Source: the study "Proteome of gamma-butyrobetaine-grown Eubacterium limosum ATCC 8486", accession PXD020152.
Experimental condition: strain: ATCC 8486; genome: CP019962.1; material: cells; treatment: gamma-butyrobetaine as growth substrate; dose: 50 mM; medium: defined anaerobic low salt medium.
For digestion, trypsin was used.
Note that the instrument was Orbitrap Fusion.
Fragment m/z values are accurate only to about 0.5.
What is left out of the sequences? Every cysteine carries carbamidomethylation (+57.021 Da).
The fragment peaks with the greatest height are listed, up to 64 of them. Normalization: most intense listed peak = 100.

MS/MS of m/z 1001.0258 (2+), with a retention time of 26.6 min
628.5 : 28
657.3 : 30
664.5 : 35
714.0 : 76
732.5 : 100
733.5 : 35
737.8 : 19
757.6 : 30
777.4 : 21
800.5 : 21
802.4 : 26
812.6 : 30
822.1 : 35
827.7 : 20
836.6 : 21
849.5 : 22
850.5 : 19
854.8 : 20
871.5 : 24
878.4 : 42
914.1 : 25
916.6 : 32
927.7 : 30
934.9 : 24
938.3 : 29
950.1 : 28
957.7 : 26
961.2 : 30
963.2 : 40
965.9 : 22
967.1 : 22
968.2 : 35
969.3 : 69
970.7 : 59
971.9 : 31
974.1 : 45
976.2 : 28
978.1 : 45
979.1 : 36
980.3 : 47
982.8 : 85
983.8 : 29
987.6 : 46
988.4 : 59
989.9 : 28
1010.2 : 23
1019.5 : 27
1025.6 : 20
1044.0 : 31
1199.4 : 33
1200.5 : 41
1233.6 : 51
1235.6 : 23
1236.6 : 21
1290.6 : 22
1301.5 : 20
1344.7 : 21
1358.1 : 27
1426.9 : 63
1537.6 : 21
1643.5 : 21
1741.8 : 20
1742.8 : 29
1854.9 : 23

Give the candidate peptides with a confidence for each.
AACVVRPQSTEQVSEVLK (near certain)

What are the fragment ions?
714.0,b13++
969.3,b9
822.1,b15++
664.5,b12++
1199.4,b11
657.3,b6
802.4,y7
871.5,b16++
1854.9,b17
800.5,y14++
1344.7,y12
1741.8,b16

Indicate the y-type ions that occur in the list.
y7, y12 and y14.

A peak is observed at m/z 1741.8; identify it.
m/z 1741.8 corresponds to b16, i.e. the first 16 residues (AACVVRPQSTEQVSEV), charge 1+.

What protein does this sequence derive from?
FAD-binding oxidoreductase (B2M23_12015, A0AAC9QUX5), residues 51 to 68.